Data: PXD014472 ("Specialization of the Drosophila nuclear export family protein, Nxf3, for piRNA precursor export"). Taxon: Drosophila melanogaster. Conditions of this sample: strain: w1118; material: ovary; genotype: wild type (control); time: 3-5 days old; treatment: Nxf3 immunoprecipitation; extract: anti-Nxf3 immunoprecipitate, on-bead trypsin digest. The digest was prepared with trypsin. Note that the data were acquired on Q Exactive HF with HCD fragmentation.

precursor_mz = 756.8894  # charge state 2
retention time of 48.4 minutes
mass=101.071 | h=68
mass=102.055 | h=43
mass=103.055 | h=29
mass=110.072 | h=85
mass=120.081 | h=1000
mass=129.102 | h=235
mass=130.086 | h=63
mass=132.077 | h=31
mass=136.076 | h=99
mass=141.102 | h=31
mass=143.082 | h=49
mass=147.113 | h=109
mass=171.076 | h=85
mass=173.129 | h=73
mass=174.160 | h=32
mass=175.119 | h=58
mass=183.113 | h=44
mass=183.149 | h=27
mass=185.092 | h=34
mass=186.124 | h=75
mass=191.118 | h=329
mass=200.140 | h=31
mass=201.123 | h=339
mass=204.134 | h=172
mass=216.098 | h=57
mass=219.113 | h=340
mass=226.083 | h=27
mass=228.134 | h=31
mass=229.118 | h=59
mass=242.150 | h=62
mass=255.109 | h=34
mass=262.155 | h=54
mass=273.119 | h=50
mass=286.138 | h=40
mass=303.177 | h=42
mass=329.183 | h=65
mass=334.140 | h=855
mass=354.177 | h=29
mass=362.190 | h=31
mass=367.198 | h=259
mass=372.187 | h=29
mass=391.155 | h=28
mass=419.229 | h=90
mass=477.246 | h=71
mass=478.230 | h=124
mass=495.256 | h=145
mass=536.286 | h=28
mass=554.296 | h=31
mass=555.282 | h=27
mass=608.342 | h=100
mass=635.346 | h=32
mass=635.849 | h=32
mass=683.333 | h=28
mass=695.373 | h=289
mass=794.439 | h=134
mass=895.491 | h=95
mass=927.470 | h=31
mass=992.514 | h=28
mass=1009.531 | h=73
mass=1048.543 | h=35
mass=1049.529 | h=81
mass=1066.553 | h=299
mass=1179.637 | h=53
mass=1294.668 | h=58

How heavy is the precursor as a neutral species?
The m/z less the proton mass (1.00728), all multiplied by 2, is 1511.764 Da.

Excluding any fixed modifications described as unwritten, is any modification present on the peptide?
The answer is no.

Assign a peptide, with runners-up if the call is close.
- FADIGNTVSLQYGK (confidence 0.99)

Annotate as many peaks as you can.
147.113 = y1 | 204.134 = y2 | 367.198 = y3 | 495.256 = y4 | 608.342 = y5 | 695.373 = y6 | 794.439 = y7 | 895.491 = y8 | 1009.531 = y9 | 1066.553 = y10 | 1179.637 = y11 | 1294.668 = y12 | 219.113 = b2 | 334.140 = b3 | 129.102 = y1-H2O | 130.086 = y1-NH3 | 186.124 = y2-H2O | 477.246 = y4-H2O | 478.230 = y4-NH3 | 992.514 = y9-NH3 | 1048.543 = y10-H2O | 1049.529 = y10-NH3 | 191.118 = a2 | 173.129 = internal TV-CO | 183.113 = internal TV-H2O | 201.123 = internal TV | 216.098 = internal NT | 229.118 = internal DI | 242.150 = internal LQ | 255.109 = internal GNT-H2O | 273.119 = internal GNT | 286.138 = internal DIG | 329.183 = internal SLQ | 372.187 = internal GNTV | 101.071 = imm. Q | 120.081 = imm. F | 136.076 = imm. Y

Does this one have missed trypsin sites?
No.